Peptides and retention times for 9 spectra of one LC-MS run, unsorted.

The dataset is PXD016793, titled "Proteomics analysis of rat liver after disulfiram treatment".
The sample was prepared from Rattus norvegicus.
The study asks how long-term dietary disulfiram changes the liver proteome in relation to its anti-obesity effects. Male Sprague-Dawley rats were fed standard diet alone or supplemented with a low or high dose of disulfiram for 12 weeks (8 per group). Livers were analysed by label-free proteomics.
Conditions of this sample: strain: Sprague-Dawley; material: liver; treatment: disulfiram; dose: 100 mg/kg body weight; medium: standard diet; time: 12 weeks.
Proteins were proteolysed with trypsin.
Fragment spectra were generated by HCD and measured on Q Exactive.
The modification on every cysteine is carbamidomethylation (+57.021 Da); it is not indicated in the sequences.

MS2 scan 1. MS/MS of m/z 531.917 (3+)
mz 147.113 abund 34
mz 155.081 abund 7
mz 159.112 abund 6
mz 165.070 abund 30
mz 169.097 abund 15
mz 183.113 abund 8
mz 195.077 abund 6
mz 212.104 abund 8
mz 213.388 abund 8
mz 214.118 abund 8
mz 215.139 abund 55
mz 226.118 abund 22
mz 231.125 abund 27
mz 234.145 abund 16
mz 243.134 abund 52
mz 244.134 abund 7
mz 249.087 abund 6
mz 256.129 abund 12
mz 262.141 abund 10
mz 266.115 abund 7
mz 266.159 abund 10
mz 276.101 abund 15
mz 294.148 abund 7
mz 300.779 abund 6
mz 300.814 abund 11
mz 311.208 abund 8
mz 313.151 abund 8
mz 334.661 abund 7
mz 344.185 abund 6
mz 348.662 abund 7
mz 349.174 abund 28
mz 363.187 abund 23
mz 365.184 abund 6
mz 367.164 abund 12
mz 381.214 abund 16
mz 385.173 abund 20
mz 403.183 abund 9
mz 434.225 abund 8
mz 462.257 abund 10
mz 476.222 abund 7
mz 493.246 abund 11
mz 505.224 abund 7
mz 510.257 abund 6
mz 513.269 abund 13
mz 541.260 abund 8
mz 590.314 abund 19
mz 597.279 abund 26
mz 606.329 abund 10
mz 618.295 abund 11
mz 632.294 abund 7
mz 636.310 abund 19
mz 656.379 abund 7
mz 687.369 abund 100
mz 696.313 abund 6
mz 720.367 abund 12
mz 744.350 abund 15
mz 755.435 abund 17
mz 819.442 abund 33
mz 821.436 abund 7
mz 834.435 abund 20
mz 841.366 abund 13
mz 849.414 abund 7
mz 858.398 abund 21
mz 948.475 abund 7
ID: M[+15.9949]QVM[+15.9949]THFPGAISDK
Posterior probability: 99%
Peak identities:
m/z 147.113: y1
m/z 212.104: b2-64
m/z 226.118: PGA internal
m/z 244.134: y2-18
m/z 262.141: y2
m/z 276.101: b2
m/z 344.185: y7^2
m/z 349.174: y3
m/z 462.257: y4
m/z 541.260: PGAISD internal
m/z 590.314: y6
m/z 687.369: y7
m/z 696.313: b6-64
m/z 834.435: y8
Retention time: 64.7 min

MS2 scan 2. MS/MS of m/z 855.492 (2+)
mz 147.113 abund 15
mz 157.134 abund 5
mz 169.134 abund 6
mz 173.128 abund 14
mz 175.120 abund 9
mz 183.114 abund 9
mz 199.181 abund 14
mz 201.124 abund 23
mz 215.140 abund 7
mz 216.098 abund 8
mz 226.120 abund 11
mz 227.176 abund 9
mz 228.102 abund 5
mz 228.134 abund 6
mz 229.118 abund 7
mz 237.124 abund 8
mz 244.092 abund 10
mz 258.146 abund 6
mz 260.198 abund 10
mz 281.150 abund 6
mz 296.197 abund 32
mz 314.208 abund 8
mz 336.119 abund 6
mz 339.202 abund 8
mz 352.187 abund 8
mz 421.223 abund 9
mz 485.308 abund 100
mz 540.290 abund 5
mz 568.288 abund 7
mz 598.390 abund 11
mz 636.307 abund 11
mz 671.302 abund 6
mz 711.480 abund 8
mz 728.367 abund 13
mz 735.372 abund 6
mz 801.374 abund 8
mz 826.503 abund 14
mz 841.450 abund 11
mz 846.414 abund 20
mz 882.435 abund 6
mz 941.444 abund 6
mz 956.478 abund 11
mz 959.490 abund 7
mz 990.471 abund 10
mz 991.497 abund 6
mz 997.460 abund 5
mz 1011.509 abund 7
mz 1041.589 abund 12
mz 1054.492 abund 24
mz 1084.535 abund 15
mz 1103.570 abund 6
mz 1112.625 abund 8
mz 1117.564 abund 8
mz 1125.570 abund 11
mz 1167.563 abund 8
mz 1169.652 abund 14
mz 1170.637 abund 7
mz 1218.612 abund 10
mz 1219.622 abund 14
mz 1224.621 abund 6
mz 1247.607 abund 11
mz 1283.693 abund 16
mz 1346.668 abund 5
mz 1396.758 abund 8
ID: VTILNGASQDLIPQLK
Posterior probability: 99%
Peak identities:
m/z 147.113: y1
m/z 173.128: a2
m/z 183.114: b2-18
m/z 199.181: IL-28 internal
m/z 201.124: b2
m/z 215.140: TI internal
m/z 216.098: SQ internal
m/z 226.120: PQ internal
m/z 227.176: IL internal
m/z 228.134: LN internal
m/z 229.118: DL internal
m/z 244.092: QD internal
m/z 260.198: y2
m/z 296.197: b3-18
m/z 314.208: b3
m/z 339.202: IPQ internal
m/z 485.308: y4
m/z 598.390: y5
m/z 711.480: y6
m/z 826.503: y7
m/z 1041.589: y9
m/z 1112.625: y10
m/z 1169.652: y11
m/z 1283.693: y12
m/z 1396.758: y13
Likely also present: RAEVSNAIDQYVTGTIGEGEDLVK (3+), giving b7 728.367, b8 841.450, b9 956.478, b10 1084.535, b11 1247.607, b12 1346.668
Retention time: 125.9 min

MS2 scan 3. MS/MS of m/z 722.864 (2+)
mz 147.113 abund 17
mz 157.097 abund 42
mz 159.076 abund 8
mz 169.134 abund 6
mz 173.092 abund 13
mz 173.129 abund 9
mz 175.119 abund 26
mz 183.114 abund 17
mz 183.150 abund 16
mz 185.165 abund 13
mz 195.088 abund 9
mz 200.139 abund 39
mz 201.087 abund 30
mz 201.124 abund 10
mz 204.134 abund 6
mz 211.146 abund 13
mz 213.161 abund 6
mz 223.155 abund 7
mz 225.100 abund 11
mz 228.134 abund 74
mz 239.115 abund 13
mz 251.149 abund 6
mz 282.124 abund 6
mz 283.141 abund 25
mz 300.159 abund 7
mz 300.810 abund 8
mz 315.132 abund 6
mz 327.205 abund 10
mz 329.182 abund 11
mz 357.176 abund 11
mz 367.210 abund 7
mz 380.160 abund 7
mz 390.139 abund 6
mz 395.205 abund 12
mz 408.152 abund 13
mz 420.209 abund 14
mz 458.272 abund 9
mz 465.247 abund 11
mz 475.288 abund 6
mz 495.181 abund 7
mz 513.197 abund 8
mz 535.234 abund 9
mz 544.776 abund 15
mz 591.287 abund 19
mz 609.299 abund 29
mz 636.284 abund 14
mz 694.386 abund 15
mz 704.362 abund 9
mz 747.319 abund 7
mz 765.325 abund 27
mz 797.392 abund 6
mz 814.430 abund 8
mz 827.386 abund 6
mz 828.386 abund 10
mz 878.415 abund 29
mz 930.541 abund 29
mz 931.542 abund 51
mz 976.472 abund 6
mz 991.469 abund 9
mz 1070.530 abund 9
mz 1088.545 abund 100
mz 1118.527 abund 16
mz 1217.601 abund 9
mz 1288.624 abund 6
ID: GVAEPLLETDTGDK
Posterior probability: 99%
Peak identities:
m/z 147.113: y1
m/z 157.097: b2
m/z 159.076: TG internal
m/z 173.092: AE-28 internal
m/z 183.150: PL-28 internal
m/z 200.139: a3
m/z 201.087: AE internal
m/z 211.146: PL internal
m/z 228.134: b3
m/z 329.182: a4
m/z 357.176: b4
m/z 420.209: y4
m/z 535.234: y5
m/z 544.776: y10^2
m/z 609.299: y11^2
m/z 636.284: y6
m/z 747.319: y7-18
m/z 765.325: y7
m/z 878.415: y8
m/z 1070.530: y10-18
m/z 1088.545: y10
m/z 1288.624: y12
Retention time: 78.3 min

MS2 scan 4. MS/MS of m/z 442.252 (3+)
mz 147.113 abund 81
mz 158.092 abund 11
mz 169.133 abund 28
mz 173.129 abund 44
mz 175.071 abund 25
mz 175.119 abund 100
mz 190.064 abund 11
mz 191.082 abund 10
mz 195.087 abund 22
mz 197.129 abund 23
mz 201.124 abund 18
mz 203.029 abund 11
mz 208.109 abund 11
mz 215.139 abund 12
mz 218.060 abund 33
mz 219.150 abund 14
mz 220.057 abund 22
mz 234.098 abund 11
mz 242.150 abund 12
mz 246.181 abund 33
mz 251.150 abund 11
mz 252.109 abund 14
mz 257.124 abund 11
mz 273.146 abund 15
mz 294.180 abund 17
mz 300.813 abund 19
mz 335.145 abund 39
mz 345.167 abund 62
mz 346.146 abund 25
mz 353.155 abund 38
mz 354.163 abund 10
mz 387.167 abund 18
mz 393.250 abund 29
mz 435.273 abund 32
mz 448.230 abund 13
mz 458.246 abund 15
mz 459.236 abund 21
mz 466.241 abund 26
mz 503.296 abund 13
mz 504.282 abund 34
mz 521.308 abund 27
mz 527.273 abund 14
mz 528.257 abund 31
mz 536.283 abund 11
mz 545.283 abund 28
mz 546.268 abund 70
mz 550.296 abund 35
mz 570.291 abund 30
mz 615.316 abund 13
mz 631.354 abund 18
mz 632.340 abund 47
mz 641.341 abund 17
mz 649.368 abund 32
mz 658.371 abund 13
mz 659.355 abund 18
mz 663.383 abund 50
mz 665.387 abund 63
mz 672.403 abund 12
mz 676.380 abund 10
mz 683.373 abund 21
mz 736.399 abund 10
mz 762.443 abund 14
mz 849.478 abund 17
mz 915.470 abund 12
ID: QPHLSLQQFVK
Posterior probability: 99%
Peak identities:
m/z 147.113: y1
m/z 197.129: y3^2
m/z 208.109: b2-18
m/z 246.181: y2
m/z 273.146: b5-18^2
m/z 345.167: b3-18
m/z 393.250: y3
m/z 458.246: b4-18
m/z 459.236: b4-17
m/z 503.296: y4-18
m/z 504.282: y4-17
m/z 521.308: y4
m/z 545.283: b5-18
m/z 546.268: b5-17
m/z 632.340: y5-17
m/z 649.368: y5
m/z 658.371: b6-18
m/z 659.355: b6-17
m/z 676.380: b6
m/z 762.443: y6
m/z 849.478: y7
m/z 915.470: b8-17
Retention time: 90.8 min

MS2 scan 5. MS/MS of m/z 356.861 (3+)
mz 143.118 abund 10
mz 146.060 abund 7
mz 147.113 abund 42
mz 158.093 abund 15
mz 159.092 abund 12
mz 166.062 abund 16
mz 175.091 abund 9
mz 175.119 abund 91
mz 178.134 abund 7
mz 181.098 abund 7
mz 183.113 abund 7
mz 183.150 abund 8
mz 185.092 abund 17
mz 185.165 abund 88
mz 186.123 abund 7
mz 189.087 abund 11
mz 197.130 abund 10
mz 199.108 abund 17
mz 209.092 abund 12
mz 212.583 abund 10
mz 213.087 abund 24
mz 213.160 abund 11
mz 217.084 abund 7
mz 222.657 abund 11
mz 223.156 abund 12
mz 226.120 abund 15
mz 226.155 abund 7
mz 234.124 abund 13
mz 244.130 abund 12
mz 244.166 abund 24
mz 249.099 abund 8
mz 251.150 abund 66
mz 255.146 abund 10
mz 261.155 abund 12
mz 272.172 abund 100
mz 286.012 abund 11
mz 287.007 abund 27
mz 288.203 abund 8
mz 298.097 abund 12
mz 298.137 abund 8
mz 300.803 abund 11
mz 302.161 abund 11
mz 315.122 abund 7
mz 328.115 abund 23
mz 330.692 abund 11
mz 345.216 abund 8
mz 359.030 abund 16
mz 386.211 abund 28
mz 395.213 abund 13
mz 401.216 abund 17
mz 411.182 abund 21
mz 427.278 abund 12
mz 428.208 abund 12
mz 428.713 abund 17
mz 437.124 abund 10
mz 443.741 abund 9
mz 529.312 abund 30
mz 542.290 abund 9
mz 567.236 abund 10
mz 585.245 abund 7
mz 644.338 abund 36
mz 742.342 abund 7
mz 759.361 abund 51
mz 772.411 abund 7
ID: VLPDDKEPR
Posterior probability: 99%
Peak identities:
m/z 158.093: y1-17
m/z 175.119: y1
m/z 185.165: a2
m/z 213.160: b2
m/z 255.146: y2-17
m/z 272.172: y2
m/z 328.115: PDD internal
m/z 401.216: y3
m/z 428.713: y7^2
m/z 529.312: y4
m/z 644.338: y5
m/z 742.342: y6-17
m/z 759.361: y6
Retention time: 32.7 min

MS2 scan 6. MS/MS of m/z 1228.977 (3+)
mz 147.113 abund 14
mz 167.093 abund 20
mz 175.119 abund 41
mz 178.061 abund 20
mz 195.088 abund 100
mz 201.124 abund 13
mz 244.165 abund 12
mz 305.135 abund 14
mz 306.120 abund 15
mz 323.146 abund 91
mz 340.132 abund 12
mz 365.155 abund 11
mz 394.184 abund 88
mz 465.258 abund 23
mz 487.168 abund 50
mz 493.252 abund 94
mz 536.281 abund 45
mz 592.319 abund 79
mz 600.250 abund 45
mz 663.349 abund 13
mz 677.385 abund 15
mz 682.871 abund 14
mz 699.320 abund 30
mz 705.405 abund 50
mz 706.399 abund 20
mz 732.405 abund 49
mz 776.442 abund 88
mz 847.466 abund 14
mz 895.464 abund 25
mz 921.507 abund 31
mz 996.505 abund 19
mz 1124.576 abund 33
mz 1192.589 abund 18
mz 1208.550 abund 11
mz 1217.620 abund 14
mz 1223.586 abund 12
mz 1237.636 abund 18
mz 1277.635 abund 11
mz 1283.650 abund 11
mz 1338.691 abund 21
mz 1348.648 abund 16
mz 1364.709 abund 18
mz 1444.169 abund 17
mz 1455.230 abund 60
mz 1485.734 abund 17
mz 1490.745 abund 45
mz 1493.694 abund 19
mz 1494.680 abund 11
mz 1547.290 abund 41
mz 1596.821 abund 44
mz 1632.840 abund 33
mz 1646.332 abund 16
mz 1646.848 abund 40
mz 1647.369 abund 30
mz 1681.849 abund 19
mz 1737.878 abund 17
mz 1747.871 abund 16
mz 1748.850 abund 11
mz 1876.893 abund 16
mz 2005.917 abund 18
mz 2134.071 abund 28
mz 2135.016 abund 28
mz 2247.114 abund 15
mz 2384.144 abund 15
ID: GHQAVVLAPEVTVHIKEEDFFTLQTYPVPYTR
Posterior probability: 99%
Peak identities:
m/z 167.093: a2
m/z 175.119: y1
m/z 195.088: b2
m/z 201.124: VT internal
m/z 305.135: b3-18
m/z 306.120: b3-17
m/z 323.146: b3
m/z 394.184: b4
m/z 465.258: a5
m/z 493.252: b5
m/z 536.281: y4
m/z 592.319: b6
m/z 663.349: PEVTVH internal
m/z 705.405: b7
m/z 732.405: y6
m/z 776.442: b8
m/z 895.464: y7
m/z 996.505: y8
m/z 1124.576: y9
m/z 1192.589: y19^2
m/z 1237.636: y10
m/z 1283.650: y21-18^2
m/z 1338.691: y11
m/z 1455.230: y24^2
m/z 1490.745: y25^2
m/z 1547.290: y26^2
m/z 1596.821: y27^2
m/z 1632.840: y13
m/z 1747.871: y14
m/z 1876.893: y15
m/z 2005.917: y16
m/z 2134.071: y17
m/z 2247.114: y18
Retention time: 134.2 min

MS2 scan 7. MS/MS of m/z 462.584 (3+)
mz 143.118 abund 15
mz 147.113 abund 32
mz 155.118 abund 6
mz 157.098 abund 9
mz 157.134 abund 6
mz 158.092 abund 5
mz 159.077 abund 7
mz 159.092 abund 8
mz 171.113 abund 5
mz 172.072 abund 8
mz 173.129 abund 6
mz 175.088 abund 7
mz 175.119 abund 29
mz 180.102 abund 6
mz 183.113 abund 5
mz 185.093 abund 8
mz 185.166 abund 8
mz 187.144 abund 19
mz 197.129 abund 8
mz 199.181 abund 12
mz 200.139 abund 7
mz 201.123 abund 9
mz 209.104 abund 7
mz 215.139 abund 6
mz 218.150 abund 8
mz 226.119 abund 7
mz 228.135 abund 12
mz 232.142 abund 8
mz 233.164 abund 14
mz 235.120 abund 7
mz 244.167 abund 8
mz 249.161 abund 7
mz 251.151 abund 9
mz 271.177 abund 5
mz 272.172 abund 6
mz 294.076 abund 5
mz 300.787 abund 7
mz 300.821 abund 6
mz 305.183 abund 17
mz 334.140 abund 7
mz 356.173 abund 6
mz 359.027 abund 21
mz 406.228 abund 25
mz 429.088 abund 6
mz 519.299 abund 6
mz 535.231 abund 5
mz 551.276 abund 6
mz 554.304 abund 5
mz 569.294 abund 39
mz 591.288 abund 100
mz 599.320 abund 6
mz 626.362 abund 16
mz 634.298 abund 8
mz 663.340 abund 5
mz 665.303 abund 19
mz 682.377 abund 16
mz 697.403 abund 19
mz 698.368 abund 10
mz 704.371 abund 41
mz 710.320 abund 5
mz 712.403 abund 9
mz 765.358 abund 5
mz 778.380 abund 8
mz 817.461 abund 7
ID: RVYGDIIYTSAK
Posterior probability: 99%
Peak identities:
m/z 147.113: y1
m/z 200.139: y2-18
m/z 201.123: y2-17
m/z 218.150: y2
m/z 305.183: y3
m/z 406.228: y4
m/z 551.276: y5-18
m/z 569.294: y5
m/z 591.288: b5
m/z 682.377: y6
m/z 704.371: b6
m/z 817.461: b7
Retention time: 66.8 min

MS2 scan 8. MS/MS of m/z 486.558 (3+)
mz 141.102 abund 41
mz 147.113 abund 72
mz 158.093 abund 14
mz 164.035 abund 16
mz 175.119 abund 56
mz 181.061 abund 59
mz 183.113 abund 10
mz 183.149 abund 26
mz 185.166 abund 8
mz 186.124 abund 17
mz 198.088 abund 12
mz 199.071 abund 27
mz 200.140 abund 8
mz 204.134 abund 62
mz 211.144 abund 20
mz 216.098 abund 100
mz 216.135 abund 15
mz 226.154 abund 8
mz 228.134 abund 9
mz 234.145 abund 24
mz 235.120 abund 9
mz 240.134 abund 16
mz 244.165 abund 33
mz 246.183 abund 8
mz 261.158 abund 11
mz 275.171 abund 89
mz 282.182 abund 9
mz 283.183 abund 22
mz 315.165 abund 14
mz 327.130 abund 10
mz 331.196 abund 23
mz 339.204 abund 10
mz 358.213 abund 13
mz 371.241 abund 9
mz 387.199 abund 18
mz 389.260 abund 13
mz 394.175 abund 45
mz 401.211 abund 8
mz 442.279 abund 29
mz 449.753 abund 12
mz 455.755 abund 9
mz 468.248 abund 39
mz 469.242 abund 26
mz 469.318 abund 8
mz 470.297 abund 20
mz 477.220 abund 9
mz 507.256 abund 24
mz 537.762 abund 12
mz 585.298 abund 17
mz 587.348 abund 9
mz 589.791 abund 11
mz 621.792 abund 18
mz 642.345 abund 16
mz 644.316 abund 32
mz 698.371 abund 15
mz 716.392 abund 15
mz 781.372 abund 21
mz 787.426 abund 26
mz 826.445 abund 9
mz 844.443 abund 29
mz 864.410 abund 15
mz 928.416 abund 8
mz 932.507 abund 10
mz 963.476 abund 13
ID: SQSQVM[+15.9949]HHICSK
Posterior probability: 99%
Peak identities:
m/z 147.113: y1
m/z 198.088: b2-18
m/z 199.071: b2-17
m/z 216.098: b2
m/z 216.135: y2-18
m/z 234.145: y2
m/z 315.165: SQV internal
m/z 394.175: y3
m/z 507.256: y4
m/z 589.791: y10-64^2
m/z 621.792: y10^2
m/z 644.316: y5
m/z 781.372: y6
m/z 864.410: y7-64
m/z 928.416: y7
m/z 963.476: y8-64
Retention time: 23.7 min

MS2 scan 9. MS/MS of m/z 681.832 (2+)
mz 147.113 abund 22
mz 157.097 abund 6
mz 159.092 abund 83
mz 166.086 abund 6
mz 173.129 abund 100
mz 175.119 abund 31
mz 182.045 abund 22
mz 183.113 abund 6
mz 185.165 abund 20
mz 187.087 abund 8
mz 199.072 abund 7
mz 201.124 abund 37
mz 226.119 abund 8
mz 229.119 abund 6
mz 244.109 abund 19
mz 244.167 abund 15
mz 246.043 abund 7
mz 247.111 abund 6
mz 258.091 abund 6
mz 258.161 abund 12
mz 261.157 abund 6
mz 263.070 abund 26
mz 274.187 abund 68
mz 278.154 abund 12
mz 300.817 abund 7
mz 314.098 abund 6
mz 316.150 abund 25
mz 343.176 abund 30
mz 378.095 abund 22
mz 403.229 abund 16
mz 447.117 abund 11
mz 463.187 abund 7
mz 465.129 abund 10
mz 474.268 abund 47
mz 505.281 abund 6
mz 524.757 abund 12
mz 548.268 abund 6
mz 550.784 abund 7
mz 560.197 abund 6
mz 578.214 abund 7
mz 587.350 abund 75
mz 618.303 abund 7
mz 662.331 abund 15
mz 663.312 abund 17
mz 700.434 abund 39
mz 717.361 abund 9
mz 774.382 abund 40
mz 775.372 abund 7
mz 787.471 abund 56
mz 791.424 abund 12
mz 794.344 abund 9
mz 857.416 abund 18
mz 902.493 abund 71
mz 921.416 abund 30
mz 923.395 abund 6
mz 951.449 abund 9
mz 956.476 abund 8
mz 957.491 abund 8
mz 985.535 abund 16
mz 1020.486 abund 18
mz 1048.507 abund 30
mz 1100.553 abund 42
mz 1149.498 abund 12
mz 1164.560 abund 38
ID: VGWVM[+15.9949]GPDNIMK
Posterior probability: 99%
Peak identities:
m/z 147.113: y1
m/z 157.097: b2
m/z 159.092: immonium W
m/z 278.154: y2
m/z 343.176: b3
m/z 505.281: y4
m/z 717.361: y6
m/z 774.382: y7
m/z 857.416: y8-64
m/z 921.416: y8
m/z 1020.486: y9
Retention time: 95.8 min